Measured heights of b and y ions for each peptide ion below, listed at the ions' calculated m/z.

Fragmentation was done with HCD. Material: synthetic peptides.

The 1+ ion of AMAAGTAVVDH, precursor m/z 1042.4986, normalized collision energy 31
156.077 [66.0] <y1>
203.085 [9.0] <b2>
271.104 [70.0] <y2>
274.122 [24.0] <b3>
345.159 [24.0] <b4>
370.172 [100.0] <y3>
402.181 [10.0] <b5>
469.241 [62.0] <y4>
503.228 [31.0] <b6>
540.278 [34.0] <y5>
574.265 [61.0] <b7>
641.325 [17.0] <y6>
673.334 [50.0] <b8>
698.347 [37.0] <y7>
769.384 [24.0] <y8>
772.402 [12.0] <b9>
840.421 [22.0] <y9>
887.429 [12.0] <b10>
971.461 [5.0] <y10>

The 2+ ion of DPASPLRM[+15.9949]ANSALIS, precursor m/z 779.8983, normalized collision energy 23
219.134 [9.0] <y2>
284.124 [3.0] <b3>
332.218 [2.0] <y3>
371.156 [6.0] <b4>
535.258 [3.0] <b10++>
578.774 [8.0] <b11++>
594.824 [1.0] <y11++>
614.293 [57.0] <b12++>
670.835 [100.0] <b13++>
727.377 [35.0] <b14++>
955.467 [1.0] <b9>
1069.510 [2.0] <b10>
1156.542 [1.0] <b11>
1188.641 [3.0] <y11>
1227.579 [8.0] <b12>
1340.663 [9.0] <b13>

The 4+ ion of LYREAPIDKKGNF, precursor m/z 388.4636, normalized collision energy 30
166.086 [59.7] <y1>
281.653 [3.2] <b4++>
297.174 [14.5] <y5++>
306.840 [1.6] <y8+++>
317.171 [6.5] <b5++>
354.687 [8.1] <y6++>
365.698 [22.6] <b6++>
411.229 [11.3] <y7++>
425.567 [14.5] <y11+++>
433.256 [3.2] <b3>
459.756 [29.0] <y8++>
465.246 [77.4] <y4>
479.921 [100.0] <y12+++>
495.274 [3.2] <y9++>
562.298 [11.3] <b4>
593.341 [17.7] <y5>
633.336 [37.1] <b5>
636.359 [3.2] <b11++>
637.846 [12.9] <y11++>
708.367 [51.6] <y6>
730.388 [11.3] <b6>
821.452 [11.3] <y7>
958.499 [1.6] <b8>

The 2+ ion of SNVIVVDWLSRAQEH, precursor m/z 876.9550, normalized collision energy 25
156.077 [75.0] <y1>
202.082 [37.5] <b2>
285.119 [37.5] <y2>
301.151 [100.0] <b3>
414.235 [62.5] <b4>
484.215 [25.0] <y4>
513.303 [50.0] <b5>
612.372 [12.5] <b6>
640.316 [12.5] <y5>
670.341 [25.0] <y11++>
726.883 [37.5] <y12++>
727.348 [50.0] <y6>
776.418 [12.5] <y13++>
840.432 [25.0] <y7>
1026.512 [50.0] <y8>
1141.538 [50.0] <y9>
1240.607 [50.0] <y10>
1339.675 [37.5] <y11>
1468.791 [25.0] <b13>
1597.833 [37.5] <b14>

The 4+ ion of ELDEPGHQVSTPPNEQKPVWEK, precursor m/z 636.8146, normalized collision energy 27
147.113 [3.8] <y1>
243.134 [3.8] <b2>
451.238 [5.8] <y11+++>
462.235 [1.9] <y3>
627.828 [5.8] <y10++>
635.327 [9.6] <y16+++>
654.334 [5.8] <y17+++>
658.356 [5.8] <y5>
676.354 [46.1] <y11++>
686.685 [100.0] <y18+++>
726.878 [7.7] <y12++>
729.699 [3.8] <y19+++>
768.041 [32.7] <y20+++>
770.394 [15.4] <y13++>
819.928 [5.8] <y14++>
883.957 [3.8] <y15++>

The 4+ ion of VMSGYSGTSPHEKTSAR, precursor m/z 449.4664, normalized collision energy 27
175.119 [2.0] <y1>
231.116 [14.0] <b2>
309.167 [2.0] <y8+++>
318.148 [2.0] <b3>
333.188 [3.0] <y3>
338.177 [2.0] <y9+++>
371.860 [3.0] <y10+++>
375.170 [3.0] <b4>
390.867 [1.0] <y11+++>
414.720 [17.0] <y7++>
419.878 [3.0] <y12+++>
434.236 [4.0] <y4>
463.246 [38.0] <y8++>
474.232 [8.0] <y13+++>
506.762 [24.0] <y9++>
522.250 [3.0] <y15+++>
538.233 [3.0] <b5>
557.286 [21.0] <y10++>
562.331 [5.0] <y5>
565.930 [2.0] <y16+++>
585.797 [66.0] <y11++>
629.313 [100.0] <y12++>
691.373 [5.0] <y6>
710.844 [15.0] <y13++>
739.355 [18.0] <y14++>
782.871 [11.0] <y15++>
828.432 [2.0] <y7>
925.485 [5.0] <y8>

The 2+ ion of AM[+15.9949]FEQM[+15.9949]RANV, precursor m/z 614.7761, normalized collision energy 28
219.080 [69.0] <b2>
232.129 [11.0] <y2>
303.166 [2.0] <y3>
366.148 [11.0] <b3>
367.684 [2.0] <y6++>
459.267 [11.0] <y4>
463.697 [3.0] <b7++>
495.191 [8.0] <b4>
499.215 [6.0] <b8++>
505.740 [8.0] <y8++>
556.237 [12.0] <b9++>
579.258 [6.0] <y9++>
606.303 [17.0] <y5>
623.249 [3.0] <b5>
734.361 [31.0] <y6>
770.285 [2.0] <b6>
863.404 [32.0] <y7>
926.386 [4.0] <b7>
997.423 [8.0] <b8>
1010.472 [100.0] <y8>
1111.466 [2.0] <b9>

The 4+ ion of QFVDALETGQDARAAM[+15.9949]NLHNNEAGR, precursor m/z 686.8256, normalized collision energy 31
175.119 [11.5] <y1>
232.140 [3.8] <y2>
276.134 [44.2] <b2>
303.178 [19.2] <y3>
342.169 [1.9] <y9+++>
375.203 [21.2] <b3>
399.186 [36.5] <y7++>
432.220 [5.8] <y4>
455.728 [7.7] <y8++>
490.230 [3.8] <b4>
512.750 [3.8] <y9++>
514.251 [34.6] <y14+++>
546.263 [25.0] <y5>
561.267 [5.8] <b5>
586.267 [3.8] <y10++>
595.280 [5.8] <y16+++>
614.287 [25.0] <y17+++>
647.970 [75.0] <y18+++>
660.306 [73.1] <y6>
690.984 [100.0] <y19+++>
695.665 [1.9] <b19+++>
728.679 [84.6] <y20+++>
735.355 [3.8] <y13++>
752.358 [44.2] <y21+++>
770.874 [23.1] <y14++>
787.384 [1.9] <b15++>
790.700 [63.5] <y22+++>
797.365 [53.9] <y7>
803.393 [3.8] <b7>
823.723 [23.1] <y23+++>
828.387 [15.4] <y15++>
892.416 [7.7] <y16++>
910.449 [5.8] <y8>
920.927 [38.5] <y17++>
971.451 [55.8] <y18++>
1024.492 [3.8] <y9>
1035.972 [44.2] <y19++>
1092.514 [7.7] <y20++>
1128.033 [5.8] <y21++>
1185.546 [5.8] <y22++>
1275.585 [1.9] <b12>

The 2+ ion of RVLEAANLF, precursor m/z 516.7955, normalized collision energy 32
166.086 [23.0] <y1>
279.170 [7.0] <y2>
285.174 [2.0] <b5++>
320.692 [3.0] <b6++>
369.261 [3.0] <b3>
434.256 [5.0] <b8++>
498.303 [12.0] <b4>
569.341 [29.0] <b5>
640.378 [28.0] <b6>
754.421 [100.0] <b7>
867.505 [14.0] <b8>

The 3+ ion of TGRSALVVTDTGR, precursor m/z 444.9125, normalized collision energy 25
175.119 [1.0] <y1>
232.140 [2.0] <y2>
275.135 [8.0] <y5++>
293.669 [4.0] <b6++>
315.178 [2.0] <b3>
324.669 [8.0] <y6++>
333.188 [27.0] <y3>
343.203 [10.0] <b7++>
392.737 [4.0] <b8++>
443.261 [4.0] <b9++>
448.215 [38.0] <y4>
473.247 [5.0] <b5>
549.263 [100.0] <y5>
579.809 [4.0] <b12++>
586.331 [60.0] <b6>
648.331 [48.0] <y6>
685.399 [98.0] <b7>
747.400 [5.0] <y7>
784.468 [16.0] <b8>

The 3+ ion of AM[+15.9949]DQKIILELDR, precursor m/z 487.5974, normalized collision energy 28
175.119 [12.0] <y1>
219.080 [9.0] <b2>
290.146 [7.0] <y2>
295.634 [2.0] <b5++>
323.182 [8.0] <y5++>
334.107 [4.0] <b3>
352.176 [7.0] <b6++>
379.724 [2.0] <y6++>
403.230 [30.0] <y3>
408.718 [7.0] <b7++>
462.165 [7.0] <b4>
465.260 [2.0] <b8++>
500.314 [6.0] <y8++>
529.781 [1.0] <b9++>
532.273 [71.0] <y4>
564.343 [5.0] <y9++>
590.260 [18.0] <b5>
621.856 [33.0] <y10++>
645.357 [100.0] <y5>
695.374 [10.0] <y11++>
703.344 [55.0] <b6>
758.441 [32.0] <y6>
816.428 [23.0] <b7>
871.525 [10.0] <y7>
929.512 [3.0] <b8>
999.620 [2.0] <y8>